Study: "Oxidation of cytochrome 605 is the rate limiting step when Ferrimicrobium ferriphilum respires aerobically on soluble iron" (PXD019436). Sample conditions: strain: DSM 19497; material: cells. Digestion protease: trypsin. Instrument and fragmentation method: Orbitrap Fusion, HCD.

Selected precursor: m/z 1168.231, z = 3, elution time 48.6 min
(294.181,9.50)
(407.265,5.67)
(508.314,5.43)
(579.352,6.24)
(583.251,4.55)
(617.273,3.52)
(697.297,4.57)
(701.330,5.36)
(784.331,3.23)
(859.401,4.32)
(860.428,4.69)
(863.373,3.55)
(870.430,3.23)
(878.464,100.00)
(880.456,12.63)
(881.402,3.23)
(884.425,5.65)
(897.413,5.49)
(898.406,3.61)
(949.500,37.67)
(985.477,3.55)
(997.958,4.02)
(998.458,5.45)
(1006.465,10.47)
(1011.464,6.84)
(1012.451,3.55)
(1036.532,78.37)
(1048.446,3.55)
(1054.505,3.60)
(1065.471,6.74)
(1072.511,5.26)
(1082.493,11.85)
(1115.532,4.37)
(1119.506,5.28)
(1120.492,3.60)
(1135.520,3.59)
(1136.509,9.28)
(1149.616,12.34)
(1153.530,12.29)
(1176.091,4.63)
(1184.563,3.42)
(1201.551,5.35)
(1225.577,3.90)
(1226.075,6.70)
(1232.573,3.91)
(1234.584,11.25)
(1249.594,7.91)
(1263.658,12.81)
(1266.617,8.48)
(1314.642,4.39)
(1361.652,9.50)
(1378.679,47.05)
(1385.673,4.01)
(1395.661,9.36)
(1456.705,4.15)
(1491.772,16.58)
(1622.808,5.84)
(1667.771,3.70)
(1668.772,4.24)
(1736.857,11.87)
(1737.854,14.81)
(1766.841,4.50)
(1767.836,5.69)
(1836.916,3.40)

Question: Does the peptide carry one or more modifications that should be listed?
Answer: Yes, this peptide has deamidation on Q13.

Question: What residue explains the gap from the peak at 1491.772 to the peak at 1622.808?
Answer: Observed difference: 131.036. Matching residue: methionine (M). Residue mass: 131.040.

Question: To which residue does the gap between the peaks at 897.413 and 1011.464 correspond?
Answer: The match is asparagine (N): gap 114.051, residue mass 114.043.

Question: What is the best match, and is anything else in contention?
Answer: YFSNANSLNAALQ[Deamidated]SGQVNMIDNLSAPSDATLFK
Posterior probability: 0.90
Also possible: YFSNANSLNAALQSGQ[Deamidated]VNMIDNLSAPSDATLFK (confidence 0.10)
The peaks do not settle the modification site.

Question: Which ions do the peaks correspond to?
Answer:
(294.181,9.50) [y2]
(407.265,5.67) [y3]
(508.314,5.43) [y4]
(579.352,6.24) [y5]
(583.251,4.55) [b5]
(617.273,3.52) [?]
(697.297,4.57) [b6]
(701.330,5.36) [?]
(784.331,3.23) [b7]
(859.401,4.32) [?]
(860.428,4.69) [y16-NH3²⁺]
(863.373,3.55) [?]
(870.430,3.23) [?]
(878.464,100.00) [y8]
(880.456,12.63) [?]
(881.402,3.23) [?]
(884.425,5.65) [?]
(897.413,5.49) [b8]
(898.406,3.61) [?]
(949.500,37.67) [y9]
(985.477,3.55) [?]
(997.958,4.02) [?]
(998.458,5.45) [?]
(1006.465,10.47) [?]
(1011.464,6.84) [b9]
(1012.451,3.55) [?]
(1036.532,78.37) [y10]
(1048.446,3.55) [?]
(1054.505,3.60) [a10]
(1065.471,6.74) [b10-NH3]
(1072.511,5.26) [?]
(1082.493,11.85) [b10]
(1115.532,4.37) [?]
(1119.506,5.28) [?]
(1120.492,3.60) [?]
(1135.520,3.59) [b11-H2O]
(1136.509,9.28) [b11-NH3]
(1149.616,12.34) [y11]
(1153.530,12.29) [b11]
(1176.091,4.63) [?]
(1184.563,3.42) [?]
(1201.551,5.35) [?]
(1225.577,3.90) [?]
(1226.075,6.70) [?]
(1232.573,3.91) [?]
(1234.584,11.25) [?]
(1249.594,7.91) [b12-NH3]
(1263.658,12.81) [y12]
(1266.617,8.48) [b12]
(1314.642,4.39) [?]
(1361.652,9.50) [y13-NH3]
(1378.679,47.05) [y13]
(1385.673,4.01) [?]
(1395.661,9.36) [b13]
(1456.705,4.15) [?]
(1491.772,16.58) [y14]
(1622.808,5.84) [y15]
(1667.771,3.70) [b16]
(1668.772,4.24) [b16 isotope]
(1736.857,11.87) [y16]
(1737.854,14.81) [y16 isotope]
(1766.841,4.50) [b17]
(1767.836,5.69) [b17 isotope]
(1836.916,3.40) [?]

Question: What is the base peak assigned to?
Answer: m/z 878.464 is identified as y8, representing the last 8 residues (PSDATLFK), charge 1+.